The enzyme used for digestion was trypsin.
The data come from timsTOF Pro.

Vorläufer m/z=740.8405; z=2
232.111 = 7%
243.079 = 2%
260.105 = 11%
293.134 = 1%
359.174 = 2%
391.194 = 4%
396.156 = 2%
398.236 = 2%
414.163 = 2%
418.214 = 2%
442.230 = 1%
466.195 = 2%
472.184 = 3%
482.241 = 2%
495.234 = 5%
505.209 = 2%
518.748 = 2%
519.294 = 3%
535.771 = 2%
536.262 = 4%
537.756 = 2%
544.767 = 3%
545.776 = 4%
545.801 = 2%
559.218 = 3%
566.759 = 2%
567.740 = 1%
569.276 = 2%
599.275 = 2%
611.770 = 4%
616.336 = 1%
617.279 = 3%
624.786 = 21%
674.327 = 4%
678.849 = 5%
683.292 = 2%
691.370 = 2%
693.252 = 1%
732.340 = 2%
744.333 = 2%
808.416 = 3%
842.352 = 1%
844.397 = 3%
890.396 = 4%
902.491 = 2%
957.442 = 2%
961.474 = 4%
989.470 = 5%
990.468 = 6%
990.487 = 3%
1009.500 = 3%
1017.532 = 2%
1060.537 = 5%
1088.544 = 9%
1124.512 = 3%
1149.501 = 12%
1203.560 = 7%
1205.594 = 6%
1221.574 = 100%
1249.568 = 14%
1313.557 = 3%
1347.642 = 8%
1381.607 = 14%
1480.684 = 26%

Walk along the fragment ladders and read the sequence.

The 2+ precursor at m/z 740.8405 corresponds to a neutral mass of 1479.666 Da.

y series | from C-terminus | start H2O + H+ (19.018):
y? 808.416: +789.398 = residues not identified by this step
y? 1009.500: +201.084 = a gap (could be N + S, in either order)
y? 1124.512: +115.012 = D
y? 1221.574: +97.062 = P
y? 1381.607: +160.033 = C(+57.02)
The whole peptide (MH+) lies 99.07 above the last y ion, matching V

b ions, from the N-terminus, starting at a proton (1.007):
b2 260.105: +259.098 = a gap (could be C(+57.02) + V, or M + Q, in either order)
b4 472.184: +212.079 = a gap (could be D + P, in either order)
b5 559.218: +87.034 = S
b? 1149.501: +590.283 = residues not identified by this step
b? 1347.642: +198.141 = possibly V + V
Last b ion to whole peptide (MH+, less water): 115.02 = D

b 559.218 plus y 808.416 differs from the neutral mass plus two protons by 114.05 = N
b 1149.501 plus y 808.416 differs from the neutral mass plus two protons by 476.24 = residues not identified by this step

The steps fix VC(cam)PDSN[476.24][198.141]D, where a mass stands for residues that they leave open.

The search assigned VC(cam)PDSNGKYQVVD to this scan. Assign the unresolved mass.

Gap 476.24 -> GKYQ (476.238)
Gap 198.141 -> VV (198.137)
The peptide's calculated mass is 1479.666 Da.

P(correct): 99%
Assignments:
232.111 → a2
260.105 → b2
414.163 → internal-PDSN
442.230 → y4-H2O
472.184 → b4
519.294 → internal-KYQV
559.218 → b5
599.275 → internal-PDSNGK
624.786 → b11^2+
674.327 → b12^2+
732.340 → p-NH3^2+
808.416 → y7
1009.500 → y9
1124.512 → y10
1149.501 → b10
1203.560 → y11-H2O
1221.574 → y11
1347.642 → b12
1381.607 → y12